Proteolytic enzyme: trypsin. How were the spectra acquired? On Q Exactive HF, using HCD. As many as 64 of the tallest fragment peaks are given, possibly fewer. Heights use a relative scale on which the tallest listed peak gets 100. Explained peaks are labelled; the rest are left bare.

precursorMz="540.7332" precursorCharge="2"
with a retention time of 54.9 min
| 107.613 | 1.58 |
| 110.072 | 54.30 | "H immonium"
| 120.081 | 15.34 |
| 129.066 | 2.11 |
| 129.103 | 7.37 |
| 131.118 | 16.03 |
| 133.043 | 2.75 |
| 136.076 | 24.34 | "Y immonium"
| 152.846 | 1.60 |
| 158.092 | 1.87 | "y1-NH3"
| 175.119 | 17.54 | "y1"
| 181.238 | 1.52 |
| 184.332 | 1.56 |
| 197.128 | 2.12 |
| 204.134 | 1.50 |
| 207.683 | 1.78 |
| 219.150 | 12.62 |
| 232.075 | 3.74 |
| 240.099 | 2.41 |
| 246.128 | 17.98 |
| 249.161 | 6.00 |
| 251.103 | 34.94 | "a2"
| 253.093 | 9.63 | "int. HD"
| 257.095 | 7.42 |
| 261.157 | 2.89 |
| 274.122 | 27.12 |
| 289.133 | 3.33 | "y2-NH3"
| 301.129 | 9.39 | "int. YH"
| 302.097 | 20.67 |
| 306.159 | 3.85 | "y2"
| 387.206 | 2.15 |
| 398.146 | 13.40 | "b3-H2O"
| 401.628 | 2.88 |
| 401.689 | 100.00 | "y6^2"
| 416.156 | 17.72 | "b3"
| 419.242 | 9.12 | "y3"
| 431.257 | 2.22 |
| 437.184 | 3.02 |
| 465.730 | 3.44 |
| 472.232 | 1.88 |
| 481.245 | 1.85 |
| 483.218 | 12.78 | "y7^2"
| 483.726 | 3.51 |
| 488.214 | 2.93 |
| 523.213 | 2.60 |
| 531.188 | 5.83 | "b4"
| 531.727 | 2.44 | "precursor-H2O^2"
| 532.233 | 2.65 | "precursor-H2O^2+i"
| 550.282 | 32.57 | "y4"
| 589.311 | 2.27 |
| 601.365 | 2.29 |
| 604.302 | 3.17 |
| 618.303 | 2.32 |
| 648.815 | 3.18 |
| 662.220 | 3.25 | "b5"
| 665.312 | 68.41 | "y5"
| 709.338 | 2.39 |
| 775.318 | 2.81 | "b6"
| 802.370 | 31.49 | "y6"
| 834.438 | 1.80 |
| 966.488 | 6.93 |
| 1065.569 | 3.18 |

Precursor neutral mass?
1079.452 Da, the result of (m/z minus 1.00728) times 2.

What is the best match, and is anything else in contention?
DYHDMIMR (99%)